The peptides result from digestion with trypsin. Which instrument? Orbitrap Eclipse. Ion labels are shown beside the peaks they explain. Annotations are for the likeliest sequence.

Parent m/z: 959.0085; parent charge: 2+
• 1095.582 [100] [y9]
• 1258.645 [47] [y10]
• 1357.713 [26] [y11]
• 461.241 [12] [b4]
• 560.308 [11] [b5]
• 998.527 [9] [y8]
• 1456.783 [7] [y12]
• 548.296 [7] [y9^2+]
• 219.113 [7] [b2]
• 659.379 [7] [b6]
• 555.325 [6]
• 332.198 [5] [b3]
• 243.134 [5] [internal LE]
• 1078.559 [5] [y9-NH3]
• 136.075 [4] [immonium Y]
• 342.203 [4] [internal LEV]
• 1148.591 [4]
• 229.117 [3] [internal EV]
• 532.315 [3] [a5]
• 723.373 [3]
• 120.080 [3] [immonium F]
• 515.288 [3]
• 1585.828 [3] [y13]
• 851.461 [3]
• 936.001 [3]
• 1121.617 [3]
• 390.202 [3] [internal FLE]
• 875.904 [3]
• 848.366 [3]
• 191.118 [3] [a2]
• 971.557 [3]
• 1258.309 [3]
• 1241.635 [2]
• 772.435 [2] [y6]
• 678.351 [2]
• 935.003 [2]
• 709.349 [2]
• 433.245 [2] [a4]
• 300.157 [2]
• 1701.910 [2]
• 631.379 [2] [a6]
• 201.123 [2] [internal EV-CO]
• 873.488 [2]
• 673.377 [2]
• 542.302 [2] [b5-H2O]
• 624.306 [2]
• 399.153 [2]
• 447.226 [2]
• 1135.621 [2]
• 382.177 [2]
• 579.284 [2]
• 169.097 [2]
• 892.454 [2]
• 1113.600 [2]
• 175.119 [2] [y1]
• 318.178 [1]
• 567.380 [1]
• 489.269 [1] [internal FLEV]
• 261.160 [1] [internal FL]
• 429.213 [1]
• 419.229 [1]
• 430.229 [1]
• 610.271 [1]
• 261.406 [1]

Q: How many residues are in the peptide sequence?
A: 16 residues in total.

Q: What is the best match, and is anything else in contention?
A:
#1 AFLEVVYPPEVLEQQR (confident)

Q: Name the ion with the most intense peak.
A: Ion y9 is the peak at m/z 1095.582: the last 9 residues (PPEVLEQQR), charge 1+.

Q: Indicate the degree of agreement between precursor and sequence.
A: Calc. m/z 959.0095, error -1.0 ppm.